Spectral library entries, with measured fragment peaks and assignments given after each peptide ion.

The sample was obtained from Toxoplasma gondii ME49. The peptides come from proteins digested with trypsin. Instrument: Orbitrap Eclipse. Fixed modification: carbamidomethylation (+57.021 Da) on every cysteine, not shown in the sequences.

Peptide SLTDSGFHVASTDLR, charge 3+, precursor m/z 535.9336
102.055 <3>
110.071 <7> "immonium H"
120.081 <6> "immonium F"
129.065 <3>
129.101 <3>
136.075 <10>
169.061 <5>
173.128 <36> "a(2)"
175.119 <12> "y(1)"
185.129 <3>
199.181 <5>
201.123 <16> "b(2)"
208.344 <3>
229.120 <3>
249.675 <3>
284.088 <21>
288.203 <29> "y(2)"
300.157 <3>
302.099 <21>
327.393 <3>
351.165 <4>
357.244 <3>
369.178 <20>
387.188 <4>
397.173 <17>
403.235 <3> "y(3)"
449.740 <6> "y(8) 2+"
468.210 <4>
481.315 <6>
498.341 <46>
518.273 <8>
585.268 <5>
585.373 <89>
591.309 <3> "y(5)"
595.304 <9> "y(11) 2+"
627.272 <4>
632.373 <3>
638.404 <8>
641.271 <5>
645.259 <4>
652.813 <5> "y(12) 2+"
656.411 <100>
658.352 <6>
662.347 <19> "y(6)"
703.341 <16> "y(13) 2+"
744.333 <4>
746.380 <4>
761.417 <10> "y(7)"
769.496 <19>
843.449 <5>
844.454 <15>
858.508 <4>
884.523 <8>
898.480 <8> "y(8)"
941.557 <5>
957.545 <6>
1118.463 <8>
Estimated confidence: 99%

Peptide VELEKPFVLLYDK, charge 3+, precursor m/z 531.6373
102.055 <9> "immonium E"
110.071 <6>
120.080 <36> "immonium F"
129.102 <97> "y(1)-H2O"
130.086 <12> "y(1)-NH3"
136.075 <17> "immonium Y"
147.113 <18> "y(1)"
175.119 <8>
185.165 <15> "internal VL-CO"
197.128 <6>
199.180 <6>
201.123 <77> "a(2)"
213.160 <11> "internal VL"
215.139 <22> "internal EL-CO"
217.135 <10> "internal PF-CO"
229.118 <41> "b(2)"
232.140 <32>
240.134 <47>
243.134 <14> "internal EL"
245.128 <12> "internal PF"
262.140 <23> "y(2)"
327.131 <9>
344.197 <22> "internal PFV"
425.205 <33> "y(3)"
444.221 <30>
457.281 <16> "internal PFVL"
497.786 <7> "y(8) 2+"
498.285 <13>
538.287 <26> "y(4)"
542.371 <7>
561.832 <16> "y(9) 2+"
570.366 <15> "internal PFVLL"
575.253 <7>
588.284 <11>
588.785 <24>
589.275 <8>
590.270 <8>
645.325 <11>
651.372 <29> "y(5)"
682.896 <15> "y(11) 2+"
686.422 <6>
688.346 <11>
703.351 <8>
714.423 <8>
738.414 <12> "y(12)-H2O 2+"
738.913 <18> "y(12)-NH3 2+"
747.419 <17> "y(12) 2+"
747.919 <26> "y(12) 2+ 13C"
748.404 <9>
750.437 <12> "y(6)"
817.458 <6>
831.427 <9>
843.456 <8> "b(7)"
848.453 <6>
849.447 <12>
850.427 <40>
851.418 <9>
897.506 <12> "y(7)"
963.538 <6>
976.551 <6> "y(8)-H2O"
994.564 <100> "y(8)"
1122.656 <7> "y(9)"
1123.666 <9> "y(9) 13C"
1176.583 <6>
Estimated confidence: 99%

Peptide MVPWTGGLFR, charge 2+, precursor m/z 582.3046
84.044 <3>
84.081 <4>
86.092 <2>
86.096 <22> "immonium L/I"
102.055 <3>
104.052 <3> "immonium M"
110.071 <8>
120.080 <24> "immonium F"
125.071 <9>
129.102 <8>
130.065 <6>
136.076 <7>
143.117 <3> "internal GL-CO"
147.113 <2>
158.099 <9>
159.078 <2> "internal TG"
159.092 <8> "immonium W"
169.134 <3> "internal VP-CO"
171.113 <3> "internal GL"
175.119 <11> "y(1)"
181.497 <8>
183.149 <4>
185.166 <4>
187.072 <2>
187.108 <4>
197.128 <2> "internal VP"
200.140 <3>
203.121 <31> "a(2)"
228.134 <3> "internal GGL"
231.116 <7> "b(2)"
243.112 <3>
256.144 <22> "internal PW-CO"
261.156 <2>
272.173 <2>
284.139 <26> "internal PW"
288.200 <3>
301.149 <2>
334.144 <4>
367.180 <3> "internal PWT-H2O"
385.187 <6> "internal PWT"
393.719 <6>
410.212 <3> "y(7)-NH3 2+"
458.247 <28> "y(8)-H2O 2+"
467.252 <49> "y(8) 2+"
492.290 <3> "y(4)"
518.308 <7>
549.317 <20> "y(5)"
564.291 <3>
572.352 <5>
573.345 <4>
612.303 <4>
643.394 <5>
644.397 <6>
646.365 <5>
650.364 <100> "y(6)"
792.445 <6>
793.435 <5>
818.431 <5> "y(7)-H2O"
829.481 <3>
830.476 <5>
836.444 <45> "y(7)"
880.466 <12>
933.497 <81> "y(8)"
1050.559 <3>
Estimated confidence: 99%

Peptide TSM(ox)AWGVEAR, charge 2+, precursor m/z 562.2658
84.044 <6> "immonium E-H2O"
84.080 <9>
86.096 <24>
97.190 <4>
110.071 <10>
116.071 <11>
119.138 <6>
129.102 <16>
158.093 <8> "y(1)-NH3"
175.119 <28> "y(1)"
185.164 <19>
189.087 <11> "b(2)"
191.085 <9>
201.124 <8>
234.145 <10>
235.074 <9> "internal SM(ox)"
246.156 <22> "y(2)"
306.113 <9> "internal SM(ox)A"
336.124 <16> "b(3)"
406.198 <9>
436.226 <9>
530.263 <16> "precursor-CH4SO 2+"
531.290 <87> "y(5)"
540.637 <9>
637.291 <13>
662.877 <30>
663.381 <32>
691.909 <10>
717.370 <100> "y(6)"
751.374 <12>
752.303 <12>
763.441 <15>
788.408 <92> "y(7)"
871.446 <22> "y(8)-CH4SO"
911.398 <24>
935.437 <16> "y(8)"
995.511 <13>
Estimated confidence: 99%

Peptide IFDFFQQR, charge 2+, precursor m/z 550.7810
84.044 <2> "immonium Q-NH3"
84.080 <2>
86.096 <54> "immonium L/I"
101.071 <2> "immonium Q"
102.055 <1>
110.071 <3>
120.081 <40> "immonium F"
129.102 <3>
136.076 <3>
147.113 <1>
166.086 <1>
173.128 <3>
175.119 <7> "y(1)"
185.165 <2>
187.108 <2>
187.144 <1>
201.123 <1>
213.161 <1>
215.139 <1>
233.165 <37> "a(2)"
235.108 <5> "internal FD-CO"
261.160 <8> "b(2)"
263.102 <5> "internal FD"
276.134 <2> "internal FQ"
286.150 <2> "y(2)-NH3"
303.178 <4> "y(2)"
376.188 <7> "b(3)"
396.198 <1>
410.171 <2> "internal FDF"
414.211 <2> "y(3)-NH3"
431.238 <7> "y(3)"
466.241 <2>
544.256 <1>
578.305 <21> "y(4)"
708.338 <2>
724.446 <1>
725.374 <38> "y(5)"
728.387 <1>
730.391 <1>
773.479 <1>
822.378 <2>
823.374 <4> "y(6)-NH3"
840.400 <100> "y(6)"
969.463 <1> "y(7)-H2O"
970.439 <3> "y(7)-NH3"
987.468 <46> "y(7)"
997.452 <1>
Estimated confidence: 99%